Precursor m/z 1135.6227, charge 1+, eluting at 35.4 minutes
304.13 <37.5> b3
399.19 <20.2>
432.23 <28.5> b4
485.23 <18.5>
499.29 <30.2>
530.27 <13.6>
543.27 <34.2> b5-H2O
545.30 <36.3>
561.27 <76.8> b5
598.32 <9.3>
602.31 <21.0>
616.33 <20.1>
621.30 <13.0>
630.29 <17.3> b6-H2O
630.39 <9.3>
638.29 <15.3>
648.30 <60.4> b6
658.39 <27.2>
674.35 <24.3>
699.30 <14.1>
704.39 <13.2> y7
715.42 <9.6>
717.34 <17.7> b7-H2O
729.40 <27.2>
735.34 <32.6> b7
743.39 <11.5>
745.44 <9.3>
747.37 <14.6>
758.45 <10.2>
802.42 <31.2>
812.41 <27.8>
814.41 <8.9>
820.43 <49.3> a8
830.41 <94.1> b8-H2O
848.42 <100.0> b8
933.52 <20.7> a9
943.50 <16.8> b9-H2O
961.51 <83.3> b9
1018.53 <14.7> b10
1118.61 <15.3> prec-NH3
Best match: TMAKESSIIGV, very strong
PTMs: none; Error: +17.6 ppm; Share of listed intensity explained: 63%; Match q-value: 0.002; Protein match: Quinone oxidoreductase (CRYZ, Q08257); Position in protein: 259-269; Taxon: Homo sapiens; Measured neutral mass: 1134.615 Da; Stretches of unproven order: T1-A3

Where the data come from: The sample originates from Homo sapiens. Sample conditions: material: pancreatic islets; clinical group: non-diabetic donor; treatment: none (untreated); extract: HLA class I-bound peptides (W6/32 immunoprecipitation). The spectra come from peptides that were not subjected to protease digestion. Instrument for these spectra: timsTOF SCP.